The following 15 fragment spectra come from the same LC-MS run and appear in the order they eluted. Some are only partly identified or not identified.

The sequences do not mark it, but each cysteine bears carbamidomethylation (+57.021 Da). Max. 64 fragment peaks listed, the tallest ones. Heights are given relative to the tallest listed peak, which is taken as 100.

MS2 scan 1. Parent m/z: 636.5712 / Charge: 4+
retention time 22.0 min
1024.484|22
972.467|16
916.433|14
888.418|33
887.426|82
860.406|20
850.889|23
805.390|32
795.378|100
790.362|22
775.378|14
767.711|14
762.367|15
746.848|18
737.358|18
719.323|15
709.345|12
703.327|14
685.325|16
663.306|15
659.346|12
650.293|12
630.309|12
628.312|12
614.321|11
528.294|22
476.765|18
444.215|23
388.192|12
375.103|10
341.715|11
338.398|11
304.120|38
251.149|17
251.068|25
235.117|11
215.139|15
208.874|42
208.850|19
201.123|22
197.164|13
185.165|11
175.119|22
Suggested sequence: KIFSPHLEPPAHYHPAAEESQR picked at isotope +2
Match probability: 90%
Runners-up: none
Cleavages seen: 8 of 21 | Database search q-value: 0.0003
Fragment matches:
y1: 175.119
y8²⁺: 444.215
b8²⁺: 476.765
int. PPAHYH: 703.327
y6: 719.323
y13²⁺: 746.848
y7: 790.362
y14²⁺: 795.378
y15-H2O²⁺: 850.889
y8: 887.426
y16²⁺: 916.433
y9: 1024.484

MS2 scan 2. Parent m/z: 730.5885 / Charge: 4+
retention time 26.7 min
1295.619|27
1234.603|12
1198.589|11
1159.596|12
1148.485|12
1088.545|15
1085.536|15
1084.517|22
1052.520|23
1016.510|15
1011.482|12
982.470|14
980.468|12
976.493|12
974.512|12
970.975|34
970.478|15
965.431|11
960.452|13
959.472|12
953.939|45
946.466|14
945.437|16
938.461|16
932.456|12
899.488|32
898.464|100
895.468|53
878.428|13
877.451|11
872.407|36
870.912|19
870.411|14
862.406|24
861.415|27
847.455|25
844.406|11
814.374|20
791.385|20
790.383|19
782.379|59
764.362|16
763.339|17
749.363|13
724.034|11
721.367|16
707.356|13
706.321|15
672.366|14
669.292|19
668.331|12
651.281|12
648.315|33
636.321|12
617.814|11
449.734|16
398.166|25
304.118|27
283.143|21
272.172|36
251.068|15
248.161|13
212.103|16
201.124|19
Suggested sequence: VGQSPDEDAIYGTGDHYHEPNQFITK picked at isotope +1
Match probability: 60%
Runners-up: none
Fragment matches:
y2: 248.161
y11²⁺: 707.356
y7: 847.455
y15²⁺: 872.407
y16-NH3²⁺: 945.437
y16²⁺: 953.939
y8-NH3: 959.472
y8: 976.493

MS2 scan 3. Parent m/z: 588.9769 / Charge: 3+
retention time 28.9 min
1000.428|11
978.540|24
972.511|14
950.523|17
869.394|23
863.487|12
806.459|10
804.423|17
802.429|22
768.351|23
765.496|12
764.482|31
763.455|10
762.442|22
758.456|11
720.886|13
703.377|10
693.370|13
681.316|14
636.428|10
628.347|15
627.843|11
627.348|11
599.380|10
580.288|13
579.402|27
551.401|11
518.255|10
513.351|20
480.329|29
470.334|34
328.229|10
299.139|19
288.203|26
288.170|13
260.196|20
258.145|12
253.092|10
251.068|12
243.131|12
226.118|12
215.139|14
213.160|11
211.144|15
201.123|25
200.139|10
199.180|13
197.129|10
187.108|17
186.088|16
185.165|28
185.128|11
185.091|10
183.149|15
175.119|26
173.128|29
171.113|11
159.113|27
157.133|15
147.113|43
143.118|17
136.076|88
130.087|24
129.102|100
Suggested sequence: RIPLVGQMTSYDQQK picked at isotope +1
Match probability: 99%
Runners-up: none
Cleavages seen: 10 of 14 | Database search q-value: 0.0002
Fragment matches:
y1-H2O: 129.102
y1-NH3: 130.087
imm(Y): 136.076
y1: 147.113
b3-H2O²⁺: 175.119
y2-NH3: 258.145
b4: 480.329
y4: 518.255
a5: 551.401
b5: 579.402
b6: 636.428
y5: 681.316
b7: 764.482
y6: 768.351
y14²⁺: 804.423
y7: 869.394
b9-H2O: 978.540
y8: 1000.428

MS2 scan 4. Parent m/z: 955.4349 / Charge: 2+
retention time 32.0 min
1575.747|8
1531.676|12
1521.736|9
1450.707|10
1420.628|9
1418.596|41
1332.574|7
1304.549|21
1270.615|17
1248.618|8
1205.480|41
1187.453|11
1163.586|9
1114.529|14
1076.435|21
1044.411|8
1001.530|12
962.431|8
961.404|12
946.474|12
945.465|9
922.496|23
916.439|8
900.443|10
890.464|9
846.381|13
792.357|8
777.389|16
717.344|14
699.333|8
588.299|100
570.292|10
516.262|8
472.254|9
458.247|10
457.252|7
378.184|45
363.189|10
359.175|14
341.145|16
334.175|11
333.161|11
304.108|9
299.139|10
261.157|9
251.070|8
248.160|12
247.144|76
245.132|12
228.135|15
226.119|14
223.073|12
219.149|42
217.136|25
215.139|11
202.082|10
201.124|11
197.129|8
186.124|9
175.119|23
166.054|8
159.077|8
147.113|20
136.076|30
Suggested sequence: FVMINVEDDEEPQDTK picked at isotope +1
Match probability: 99%
Runners-up: none
Cleavages seen: 12 of 15 | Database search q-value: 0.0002
Fragment matches:
y1: 147.113
int. MI-CO: 217.136
a2: 219.149
int. PQ: 226.119
int. IN: 228.135
int. MI: 245.132
b2: 247.144
y2: 248.160
int. PQD: 341.145
int. MIN: 359.175
y3: 363.189
b3: 378.184
y5-H2O: 570.292
y5: 588.299
y6-H2O: 699.333
y6: 717.344
y7: 846.381
y8: 961.404
y9: 1076.435
y10: 1205.480
y11: 1304.549
y13: 1531.676

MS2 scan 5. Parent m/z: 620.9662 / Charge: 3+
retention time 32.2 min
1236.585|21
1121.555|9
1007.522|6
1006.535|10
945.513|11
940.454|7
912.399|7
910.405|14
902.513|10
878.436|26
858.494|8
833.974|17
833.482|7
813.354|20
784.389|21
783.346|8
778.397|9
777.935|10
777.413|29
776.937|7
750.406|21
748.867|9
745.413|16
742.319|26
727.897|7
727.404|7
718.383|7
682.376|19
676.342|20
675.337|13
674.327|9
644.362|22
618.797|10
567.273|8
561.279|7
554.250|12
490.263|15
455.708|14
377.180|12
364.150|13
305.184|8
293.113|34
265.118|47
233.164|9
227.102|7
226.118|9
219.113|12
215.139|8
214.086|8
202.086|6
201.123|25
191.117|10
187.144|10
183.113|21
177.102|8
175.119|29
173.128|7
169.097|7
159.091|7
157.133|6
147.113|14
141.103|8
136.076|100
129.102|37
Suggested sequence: YEAFIDDKTTWISDR picked at isotope +1
Match probability: 99%
Runners-up: none
Cleavages seen: 11 of 14 | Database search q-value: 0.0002
Fragment matches:
imm(Y): 136.076
imm(W): 159.091
int. IS-CO: 173.128
y1: 175.119
int. IS-H2O: 183.113
int. AF-CO: 191.117
int. IS: 201.123
int. AF: 219.113
a2: 265.118
b2: 293.113
b3: 364.150
y3: 377.180
y4: 490.263
y9²⁺: 561.279
y10²⁺: 618.797
y11²⁺: 675.337
y5: 676.342
y12²⁺: 748.867
y13²⁺: 784.389
y7: 878.436
y8: 1006.535
y9: 1121.555
y10: 1236.585

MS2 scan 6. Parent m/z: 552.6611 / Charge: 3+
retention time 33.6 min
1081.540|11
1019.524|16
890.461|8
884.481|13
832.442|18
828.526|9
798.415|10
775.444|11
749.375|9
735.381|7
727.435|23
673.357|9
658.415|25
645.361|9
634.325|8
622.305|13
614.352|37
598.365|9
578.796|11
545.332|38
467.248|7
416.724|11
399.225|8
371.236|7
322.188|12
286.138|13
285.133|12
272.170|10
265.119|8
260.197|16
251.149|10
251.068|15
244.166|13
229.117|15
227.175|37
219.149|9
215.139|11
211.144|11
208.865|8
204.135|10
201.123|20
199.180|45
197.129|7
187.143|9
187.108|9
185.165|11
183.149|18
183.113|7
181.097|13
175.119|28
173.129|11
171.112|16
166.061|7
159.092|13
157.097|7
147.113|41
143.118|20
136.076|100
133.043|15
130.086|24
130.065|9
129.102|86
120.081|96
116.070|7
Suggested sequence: IKIDAGAGTGLVGIELK picked at isotope +1
Match probability: 85%
Runners-up: none
Cleavages seen: 6 of 16 | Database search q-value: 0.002
Fragment matches:
y1-H2O: 129.102
y1-NH3: 130.086
y1: 147.113
y2: 260.197
b6: 598.365
y6: 658.415
y8: 828.526
b10: 884.481

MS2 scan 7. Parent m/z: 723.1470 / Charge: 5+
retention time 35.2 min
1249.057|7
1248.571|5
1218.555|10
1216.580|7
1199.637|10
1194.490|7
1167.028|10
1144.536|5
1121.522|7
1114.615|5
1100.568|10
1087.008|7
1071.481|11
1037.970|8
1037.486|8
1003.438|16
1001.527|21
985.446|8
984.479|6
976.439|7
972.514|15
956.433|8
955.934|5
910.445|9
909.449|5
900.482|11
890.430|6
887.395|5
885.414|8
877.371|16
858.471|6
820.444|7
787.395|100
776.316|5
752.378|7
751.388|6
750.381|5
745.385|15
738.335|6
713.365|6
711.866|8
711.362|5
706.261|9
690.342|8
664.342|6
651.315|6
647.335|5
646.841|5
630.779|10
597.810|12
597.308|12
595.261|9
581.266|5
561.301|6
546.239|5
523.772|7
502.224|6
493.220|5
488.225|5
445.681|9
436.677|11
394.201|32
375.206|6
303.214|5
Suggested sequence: DGVHHCPSLWAGTNAGHIYVCYLTIPEEEKR picked at isotope +2
Match probability: 95%
Runners-up: none
Cleavages seen: 17 of 30 | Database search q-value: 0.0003
Fragment matches:
y2: 303.214
y6²⁺: 394.201
b8-H2O²⁺: 436.677
b8²⁺: 445.681
b9-H2O²⁺: 493.220
b9²⁺: 502.224
b5: 546.239
y4: 561.301
b10²⁺: 595.261
b11²⁺: 630.779
y5: 690.342
b6: 706.261
y6: 787.395
y7: 900.482
b18²⁺: 955.934
b18²⁺+i: 956.433
b9-H2O: 985.446
y8: 1001.527
b9: 1003.438
b19²⁺: 1037.486
b20²⁺: 1087.008
y9: 1114.615
b21²⁺: 1167.028
b22²⁺: 1248.571

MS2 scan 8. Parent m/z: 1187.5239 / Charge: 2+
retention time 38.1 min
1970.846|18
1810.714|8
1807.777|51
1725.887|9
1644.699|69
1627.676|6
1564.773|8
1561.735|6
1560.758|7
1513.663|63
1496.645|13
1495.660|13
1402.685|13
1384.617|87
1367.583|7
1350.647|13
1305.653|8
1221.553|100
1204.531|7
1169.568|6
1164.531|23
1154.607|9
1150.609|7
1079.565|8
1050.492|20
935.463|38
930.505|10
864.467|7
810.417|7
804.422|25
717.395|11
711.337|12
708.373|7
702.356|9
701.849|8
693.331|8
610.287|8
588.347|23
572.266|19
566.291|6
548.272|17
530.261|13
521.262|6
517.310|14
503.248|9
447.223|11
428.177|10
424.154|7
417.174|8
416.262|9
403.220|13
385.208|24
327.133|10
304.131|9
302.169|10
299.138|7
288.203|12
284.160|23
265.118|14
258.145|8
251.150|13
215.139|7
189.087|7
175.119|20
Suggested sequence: TSLTYYMEYGNDMSEATQLR picked at isotope +1
Match probability: 99%
Runners-up: none
Cleavages seen: 18 of 19 | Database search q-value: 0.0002
Fragment matches:
y1: 175.119
b2: 189.087
int. LT: 215.139
int. TY: 265.118
b3-H2O: 284.160
y2: 288.203
int. YY-CO: 299.138
b3: 302.169
int. YY: 327.133
b4-H2O: 385.208
b4: 403.220
y3: 416.262
int. YME: 424.154
y4: 517.310
b5-H2O: 548.272
y5: 588.347
b6-H2O: 711.337
y6: 717.395
y7: 804.422
y8: 935.463
y9: 1050.492
y10: 1164.531
y11-NH3: 1204.531
y11: 1221.553
y12-NH3: 1367.583
y12: 1384.617
y13-H2O: 1495.660
y13-NH3: 1496.645
y13: 1513.663
y14-NH3: 1627.676
y14: 1644.699
y15: 1807.777

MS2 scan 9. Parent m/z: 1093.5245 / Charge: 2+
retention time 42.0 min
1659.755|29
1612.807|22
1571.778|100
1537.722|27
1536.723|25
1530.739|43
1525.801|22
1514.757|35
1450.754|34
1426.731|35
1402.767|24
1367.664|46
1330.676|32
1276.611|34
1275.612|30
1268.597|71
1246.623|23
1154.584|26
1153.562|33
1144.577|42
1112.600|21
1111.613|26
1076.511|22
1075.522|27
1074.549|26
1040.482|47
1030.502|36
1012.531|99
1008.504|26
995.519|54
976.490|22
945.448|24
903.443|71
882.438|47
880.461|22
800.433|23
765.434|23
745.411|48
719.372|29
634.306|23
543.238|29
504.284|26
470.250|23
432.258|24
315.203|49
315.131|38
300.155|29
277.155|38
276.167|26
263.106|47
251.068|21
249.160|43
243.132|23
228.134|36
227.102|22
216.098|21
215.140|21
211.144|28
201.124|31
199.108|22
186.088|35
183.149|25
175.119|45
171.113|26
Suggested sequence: IGEVQEYVDICDYAVGLSR
Match probability: 99%
Runners-up: none
Cleavages seen: 12 of 18 | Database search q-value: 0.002 | Specificity: one end was not made by the enzyme
Fragment matches:
b2: 171.113
y1: 175.119
int. AVG: 228.134
b3: 300.155
y4: 432.258
y7: 765.434
y8: 880.461
y9: 1040.482
y10: 1153.562
y11: 1268.597
y12: 1367.664
y13: 1530.739
y14: 1659.755

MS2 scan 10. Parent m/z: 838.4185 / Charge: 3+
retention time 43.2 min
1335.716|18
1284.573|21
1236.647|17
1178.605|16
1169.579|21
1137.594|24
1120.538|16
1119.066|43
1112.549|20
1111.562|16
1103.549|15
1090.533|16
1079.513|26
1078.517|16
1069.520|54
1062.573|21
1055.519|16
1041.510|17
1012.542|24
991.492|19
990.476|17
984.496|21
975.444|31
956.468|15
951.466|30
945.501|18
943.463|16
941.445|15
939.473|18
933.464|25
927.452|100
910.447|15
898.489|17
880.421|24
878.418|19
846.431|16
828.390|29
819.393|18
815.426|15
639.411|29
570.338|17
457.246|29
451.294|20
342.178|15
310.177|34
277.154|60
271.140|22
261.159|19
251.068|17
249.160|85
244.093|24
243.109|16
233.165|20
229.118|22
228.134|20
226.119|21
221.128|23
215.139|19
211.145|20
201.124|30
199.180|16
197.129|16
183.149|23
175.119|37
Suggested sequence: no confident match

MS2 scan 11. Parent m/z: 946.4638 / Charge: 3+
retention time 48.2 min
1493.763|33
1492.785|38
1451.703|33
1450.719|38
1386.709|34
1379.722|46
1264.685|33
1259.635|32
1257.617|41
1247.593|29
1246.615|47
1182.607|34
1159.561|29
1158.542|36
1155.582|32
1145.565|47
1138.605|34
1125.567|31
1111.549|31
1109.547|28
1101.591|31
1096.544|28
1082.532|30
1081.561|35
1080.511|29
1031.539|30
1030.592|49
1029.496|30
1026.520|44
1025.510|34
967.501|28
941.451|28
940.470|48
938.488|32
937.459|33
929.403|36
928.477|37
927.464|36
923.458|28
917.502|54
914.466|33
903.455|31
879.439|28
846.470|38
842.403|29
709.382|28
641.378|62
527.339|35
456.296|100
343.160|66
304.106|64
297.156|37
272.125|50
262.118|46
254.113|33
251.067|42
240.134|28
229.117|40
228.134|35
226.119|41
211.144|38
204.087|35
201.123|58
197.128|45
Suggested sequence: EVAPQALALCDAFGFTDEM[+15.9949]LNAPIAR picked at isotope +1
Match probability: 90%
Runners-up: none
Cleavages seen: 8 of 25 | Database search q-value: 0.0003
Fragment matches:
a2: 201.123
b2: 229.117
y4: 456.296
y5: 527.339
y6: 641.378
b7: 709.382
p-NH3³⁺: 940.470
y10: 1145.565
y11: 1246.615
y13-CH4SO: 1386.709
y13: 1450.719

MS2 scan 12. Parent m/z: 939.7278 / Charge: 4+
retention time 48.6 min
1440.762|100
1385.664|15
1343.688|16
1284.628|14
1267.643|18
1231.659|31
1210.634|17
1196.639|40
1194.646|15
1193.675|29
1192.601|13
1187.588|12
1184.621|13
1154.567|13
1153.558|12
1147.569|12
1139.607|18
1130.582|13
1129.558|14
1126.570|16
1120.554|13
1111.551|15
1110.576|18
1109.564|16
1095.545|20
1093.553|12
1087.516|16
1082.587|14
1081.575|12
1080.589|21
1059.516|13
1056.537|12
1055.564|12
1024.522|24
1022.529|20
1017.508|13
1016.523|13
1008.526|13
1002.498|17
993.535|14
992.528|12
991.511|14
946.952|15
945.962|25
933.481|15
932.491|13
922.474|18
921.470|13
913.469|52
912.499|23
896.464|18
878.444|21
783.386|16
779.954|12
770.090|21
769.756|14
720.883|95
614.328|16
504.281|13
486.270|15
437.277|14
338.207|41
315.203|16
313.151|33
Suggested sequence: FQEHLQLQSVGINAANIGFSTLTMESDKFICVR picked at isotope +2
Match probability: 90%
Runners-up: none
Cleavages seen: 13 of 32 | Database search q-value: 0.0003
Fragment matches:
int. DKFI: 504.281
b6: 783.386
b7-H2O: 878.444
b7: 896.464
b17²⁺: 932.491
y16²⁺: 945.962
y17²⁺: 1002.498
b8: 1024.522
y18²⁺: 1059.516
b9-H2O: 1093.553
b9: 1111.551
y9: 1153.558
y9+i: 1154.567
y21²⁺: 1187.588
b10-H2O: 1192.601
b10: 1210.634
b11: 1267.643
y10: 1284.628
y11: 1385.664

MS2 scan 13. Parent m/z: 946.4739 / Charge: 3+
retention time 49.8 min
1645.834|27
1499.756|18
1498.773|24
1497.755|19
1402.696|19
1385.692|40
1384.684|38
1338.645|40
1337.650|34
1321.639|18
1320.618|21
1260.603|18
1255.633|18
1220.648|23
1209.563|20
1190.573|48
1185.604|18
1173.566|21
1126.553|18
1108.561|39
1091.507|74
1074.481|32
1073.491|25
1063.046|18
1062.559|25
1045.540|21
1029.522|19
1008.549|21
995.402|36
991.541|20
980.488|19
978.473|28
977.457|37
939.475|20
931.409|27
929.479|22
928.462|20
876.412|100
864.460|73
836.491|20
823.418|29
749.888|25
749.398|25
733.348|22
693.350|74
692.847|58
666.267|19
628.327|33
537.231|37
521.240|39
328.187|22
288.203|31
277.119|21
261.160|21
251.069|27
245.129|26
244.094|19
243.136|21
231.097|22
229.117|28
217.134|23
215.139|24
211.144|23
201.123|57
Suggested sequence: KLHEDAGLPFFEIFVNTPLETCEK picked at isotope +3
Match probability: 90%
Runners-up: none
Cleavages seen: 11 of 23 | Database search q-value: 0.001
Fragment matches:
int. LP: 211.144
int. EI-CO: 215.139
int. PF-CO: 217.134
int. ET: 231.097
int. EI: 243.136
int. DAG: 244.094
int. PF: 245.129
int. IF: 261.160
int. FE: 277.119
int. PFFE: 521.240
y4: 537.231
b11²⁺: 628.327
y5: 666.267
b12²⁺: 692.847
b12²⁺+i: 693.350
b13²⁺: 749.398
b8: 864.460
y7: 876.412
y15-H2O²⁺: 928.462
b16²⁺: 929.479
p-H2O³⁺: 939.475
y8: 977.457
y9-H2O: 1073.491
y9-NH3: 1074.481
y9: 1091.507
b10: 1108.561
y10-NH3: 1173.566
y10: 1190.573
b11: 1255.633
y11-NH3: 1320.618
y11: 1337.650
y11+i: 1338.645
b12: 1384.684
b12+i: 1385.692
b13: 1497.755

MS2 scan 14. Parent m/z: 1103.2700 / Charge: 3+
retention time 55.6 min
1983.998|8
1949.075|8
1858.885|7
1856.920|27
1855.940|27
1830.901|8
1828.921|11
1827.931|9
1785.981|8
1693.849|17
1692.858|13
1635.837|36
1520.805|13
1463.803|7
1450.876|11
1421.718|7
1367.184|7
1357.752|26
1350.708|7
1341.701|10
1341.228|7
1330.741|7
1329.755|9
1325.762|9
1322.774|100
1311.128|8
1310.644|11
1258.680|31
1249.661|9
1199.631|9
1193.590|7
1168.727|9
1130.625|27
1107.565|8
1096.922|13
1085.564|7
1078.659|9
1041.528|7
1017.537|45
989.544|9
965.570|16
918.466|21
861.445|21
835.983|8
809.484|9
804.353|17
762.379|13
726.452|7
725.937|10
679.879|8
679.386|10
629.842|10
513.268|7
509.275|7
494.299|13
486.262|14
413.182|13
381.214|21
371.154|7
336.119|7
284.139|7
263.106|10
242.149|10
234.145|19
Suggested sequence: LRTDFEVGVLQVYDGYKPFLGVTTLLFSK picked at isotope +2
Match probability: 99%
Runners-up: none
Cleavages seen: 20 of 28 | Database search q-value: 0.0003
Fragment matches:
y2: 234.145
int. LQ: 242.149
int. YDG: 336.119
y3: 381.214
b4: 486.262
y4: 494.299
b9²⁺: 509.275
b11²⁺: 629.842
b12²⁺: 679.386
y13²⁺: 725.937
b6: 762.379
y7: 809.484
y15²⁺: 835.983
b7: 861.445
b8: 918.466
y9: 965.570
a9: 989.544
b9: 1017.537
y10: 1078.659
p-NH3³⁺: 1096.922
b10: 1130.625
b21²⁺: 1199.631
b11: 1258.680
y12: 1322.774
a12: 1329.755
b24-H2O²⁺: 1341.228
b24-NH3²⁺: 1341.701
b12: 1357.752
y13: 1450.876
b13: 1520.805
b14: 1635.837
b15: 1692.858
b15+i: 1693.849
y16: 1785.981
a16: 1827.931
a16+i: 1828.921
b16: 1855.940
y17: 1949.075
b17: 1983.998

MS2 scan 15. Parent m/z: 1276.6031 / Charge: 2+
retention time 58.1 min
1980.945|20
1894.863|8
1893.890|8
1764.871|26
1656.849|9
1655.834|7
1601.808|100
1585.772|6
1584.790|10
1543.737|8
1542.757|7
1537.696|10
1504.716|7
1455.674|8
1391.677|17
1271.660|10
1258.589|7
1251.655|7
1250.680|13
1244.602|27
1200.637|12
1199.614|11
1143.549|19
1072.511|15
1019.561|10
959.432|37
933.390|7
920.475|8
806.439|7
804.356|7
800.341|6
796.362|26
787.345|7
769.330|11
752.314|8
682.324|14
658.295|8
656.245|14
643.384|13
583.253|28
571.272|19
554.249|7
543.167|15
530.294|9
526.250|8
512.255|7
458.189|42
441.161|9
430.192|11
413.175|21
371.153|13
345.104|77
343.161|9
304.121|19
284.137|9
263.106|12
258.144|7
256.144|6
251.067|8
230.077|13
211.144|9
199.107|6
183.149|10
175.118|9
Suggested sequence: DNDLLSEYPLFTAIYNVCFEK picked at isotope +1
Match probability: 99%
Runners-up: none
Cleavages seen: 15 of 20 | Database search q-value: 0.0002
Fragment matches:
int. PL-CO: 183.149
int. PL: 211.144
b2: 230.077
y2-H2O: 258.144
int. NDL: 343.161
b3: 345.104
a4: 430.192
b4-NH3: 441.161
b4: 458.189
int. PLFTA: 530.294
b5-NH3: 554.249
b5: 571.272
y4: 583.253
int. PLFTAI: 643.384
b6: 658.295
y5: 682.324
b7-H2O: 769.330
b7: 787.345
y6: 796.362
b8-NH3: 933.390
y7: 959.432
y8: 1072.511
y9: 1143.549
y10: 1244.602
y11: 1391.677
y13-NH3: 1584.790
y13: 1601.808
y14: 1764.871
y15: 1893.890
y16: 1980.945

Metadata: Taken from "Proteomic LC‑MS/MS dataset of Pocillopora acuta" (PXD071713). This one is from Pocillopora acuta. Sample conditions: material: whole larvae (pool of 10); time: stage 4 settler. Protein cleavage by trypsin. How were the spectra acquired? On Q Exactive HF, using HCD.